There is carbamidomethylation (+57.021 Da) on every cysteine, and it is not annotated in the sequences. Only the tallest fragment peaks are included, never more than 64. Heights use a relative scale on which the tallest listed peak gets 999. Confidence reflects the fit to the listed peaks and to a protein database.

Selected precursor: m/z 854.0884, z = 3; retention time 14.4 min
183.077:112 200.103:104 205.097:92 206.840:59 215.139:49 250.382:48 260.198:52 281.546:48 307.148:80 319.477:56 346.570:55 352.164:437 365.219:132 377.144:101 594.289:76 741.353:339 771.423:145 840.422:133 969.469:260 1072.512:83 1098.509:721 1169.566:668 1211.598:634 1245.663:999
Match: AQLHHAIMSSSSVIEEVFNDFAK 70% or AQLHHAIM[Oxidation]SASSVIEEVFNDFAK 15%
The fragments do not clearly separate these candidates.
Interpreted peaks for the first candidate: 183.08 is b2-NH3+, 200.10 is b2+, 365.22 is y3+, 377.14 is internal FND, 594.29 is y5+, 741.35 is y6+, 771.42 is b7+, 840.42 is y7+, 969.47 is y8+, 1098.51 is y9+, 1211.60 is y10+

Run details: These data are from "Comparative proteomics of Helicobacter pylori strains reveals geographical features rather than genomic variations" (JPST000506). Experimental condition: organism: Helicobacter pylori. Cleaved with trypsin.